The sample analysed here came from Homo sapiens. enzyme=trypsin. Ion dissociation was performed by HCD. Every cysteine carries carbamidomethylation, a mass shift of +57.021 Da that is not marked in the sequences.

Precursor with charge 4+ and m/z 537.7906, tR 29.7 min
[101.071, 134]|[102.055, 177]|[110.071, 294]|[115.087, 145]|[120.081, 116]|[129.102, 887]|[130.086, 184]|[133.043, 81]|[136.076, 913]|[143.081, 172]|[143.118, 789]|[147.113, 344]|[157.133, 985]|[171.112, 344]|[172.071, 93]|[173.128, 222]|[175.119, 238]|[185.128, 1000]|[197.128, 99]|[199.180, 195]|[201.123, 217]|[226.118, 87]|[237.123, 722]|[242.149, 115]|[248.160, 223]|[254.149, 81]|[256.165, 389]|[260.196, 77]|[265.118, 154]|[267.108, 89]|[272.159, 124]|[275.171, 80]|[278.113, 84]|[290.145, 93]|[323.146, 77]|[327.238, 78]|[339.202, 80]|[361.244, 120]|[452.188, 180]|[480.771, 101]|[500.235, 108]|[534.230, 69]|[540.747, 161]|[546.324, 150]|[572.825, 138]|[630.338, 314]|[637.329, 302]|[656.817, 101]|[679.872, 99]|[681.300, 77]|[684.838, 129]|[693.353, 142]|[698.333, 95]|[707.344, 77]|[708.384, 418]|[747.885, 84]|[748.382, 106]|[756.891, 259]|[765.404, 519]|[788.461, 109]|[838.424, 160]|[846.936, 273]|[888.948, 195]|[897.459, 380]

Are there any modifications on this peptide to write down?
No, there is none to report.

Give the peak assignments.
147.11 y1
248.16 y2
361.24 y3
546.32 y5
788.46 y7
572.83 y10++
630.34 y11++
679.87 y12++
708.38 y13++
765.40 y14++
846.94 y15++
897.46 y16++
185.13 b2
256.17 b3
129.10 y1-H2O
130.09 y1-NH3
756.89 y14-NH3++
838.42 y15-NH3++
888.95 y16-NH3++
157.13 a2
115.09 internal AA-CO
143.08 internal AA
143.12 internal AV-CO
171.11 internal AV
172.07 internal NG
173.13 internal VT-CO
201.12 internal VT
237.12 internal TY-CO
242.15 internal QL
254.15 internal AVT-H2O
265.12 internal TY
272.16 internal AVT
278.11 internal YN
101.07 immonium Q
136.08 immonium Y

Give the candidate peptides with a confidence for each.
LAAVTYNGVDNNKNKGQLTK
Estimated confidence: very strong, 99%

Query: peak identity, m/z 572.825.
It is y10++ at m/z 572.825: the last 10 residues (NNKNKGQLTK), charge 2+.